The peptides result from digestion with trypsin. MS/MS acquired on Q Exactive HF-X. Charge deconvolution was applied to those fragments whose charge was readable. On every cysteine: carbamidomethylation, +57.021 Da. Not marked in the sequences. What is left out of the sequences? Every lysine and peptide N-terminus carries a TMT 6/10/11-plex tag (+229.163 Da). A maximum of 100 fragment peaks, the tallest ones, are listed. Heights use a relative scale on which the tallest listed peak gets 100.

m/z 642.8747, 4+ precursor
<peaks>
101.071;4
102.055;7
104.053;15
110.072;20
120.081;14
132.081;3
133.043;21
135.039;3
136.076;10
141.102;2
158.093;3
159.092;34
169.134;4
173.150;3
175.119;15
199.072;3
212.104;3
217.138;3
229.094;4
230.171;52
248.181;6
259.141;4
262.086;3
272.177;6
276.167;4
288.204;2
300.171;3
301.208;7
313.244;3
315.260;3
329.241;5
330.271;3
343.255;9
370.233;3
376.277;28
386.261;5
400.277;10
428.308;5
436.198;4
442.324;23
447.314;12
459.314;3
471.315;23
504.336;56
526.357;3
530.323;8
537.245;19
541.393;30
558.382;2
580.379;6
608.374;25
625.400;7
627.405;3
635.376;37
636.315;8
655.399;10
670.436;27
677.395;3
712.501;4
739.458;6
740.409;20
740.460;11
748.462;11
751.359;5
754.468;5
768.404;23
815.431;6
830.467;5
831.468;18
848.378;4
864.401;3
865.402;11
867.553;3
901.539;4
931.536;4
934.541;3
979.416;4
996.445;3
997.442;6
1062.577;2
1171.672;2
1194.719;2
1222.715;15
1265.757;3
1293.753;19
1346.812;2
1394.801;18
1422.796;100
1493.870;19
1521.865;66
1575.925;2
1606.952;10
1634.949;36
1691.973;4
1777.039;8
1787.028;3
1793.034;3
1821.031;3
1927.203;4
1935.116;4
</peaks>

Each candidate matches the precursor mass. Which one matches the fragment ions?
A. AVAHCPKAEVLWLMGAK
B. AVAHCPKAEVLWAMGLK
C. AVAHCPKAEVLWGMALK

A fits best. Matched b and y ions: 17 for A, 14 for B and 14 for C.

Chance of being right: 0.99
Fragment matches: imm E at 102.055, imm M at 104.053, imm H at 110.072, imm C(cam) at 133.043, imm W at 159.092, tag ion at 230.171, LW-CO internal at 272.177, LW internal at 300.171, b_1 at 301.208, y_1 at 376.277, b_2 at 400.277, y_2 at 447.314, b_3 at 471.315, y_3 at 504.336, PKA internal at 526.357, a_4 at 580.379, b_4 at 608.374, y_4 at 635.376, PKAE internal at 655.399, a_5 at 740.409, y_5 at 748.462, PKAEV internal at 754.468, b_5 at 768.404, PKAEVL internal at 867.553, y_6 at 934.541, a_7 at 1194.719, b_7 at 1222.715, a_8 at 1265.757, b_8 at 1293.753, a_9 at 1394.801, b_9 at 1422.796, a_10 at 1493.870, b_10 at 1521.865, a_11 at 1606.952, b_11 at 1634.949, a_12 at 1793.034, b_12 at 1821.031